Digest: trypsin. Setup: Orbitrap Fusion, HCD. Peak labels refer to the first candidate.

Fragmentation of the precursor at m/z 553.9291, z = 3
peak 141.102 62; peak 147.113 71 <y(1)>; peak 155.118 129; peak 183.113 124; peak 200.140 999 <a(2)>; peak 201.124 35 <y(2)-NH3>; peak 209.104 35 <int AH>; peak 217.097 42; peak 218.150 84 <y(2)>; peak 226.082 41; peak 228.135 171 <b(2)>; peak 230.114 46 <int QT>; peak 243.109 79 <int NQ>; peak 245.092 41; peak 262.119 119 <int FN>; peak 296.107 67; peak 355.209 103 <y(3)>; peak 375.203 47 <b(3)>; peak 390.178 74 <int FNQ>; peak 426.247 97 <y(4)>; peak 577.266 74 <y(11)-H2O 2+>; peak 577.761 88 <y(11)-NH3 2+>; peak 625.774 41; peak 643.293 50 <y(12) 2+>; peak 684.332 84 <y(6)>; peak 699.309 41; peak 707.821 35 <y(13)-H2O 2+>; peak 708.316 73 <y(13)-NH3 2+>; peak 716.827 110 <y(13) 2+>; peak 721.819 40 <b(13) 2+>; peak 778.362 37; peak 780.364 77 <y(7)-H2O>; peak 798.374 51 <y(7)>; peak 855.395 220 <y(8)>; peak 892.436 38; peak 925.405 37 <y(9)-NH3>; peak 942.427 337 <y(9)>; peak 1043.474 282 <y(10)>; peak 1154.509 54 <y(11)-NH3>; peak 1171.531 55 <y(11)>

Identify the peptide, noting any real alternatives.
* NIFNQTSGNEEAHAK [0.99]

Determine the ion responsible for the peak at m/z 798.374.
The identity of the m/z 798.374 peak is y(7): the last 7 residues (NEEAHAK), charge 1+.

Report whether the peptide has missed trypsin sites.
No missed sites.

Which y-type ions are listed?
y1, y2, y3, y4, y6, y7, y8, y9, y10, y11, y12 and y13.

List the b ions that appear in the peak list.
b2, b3 and b13.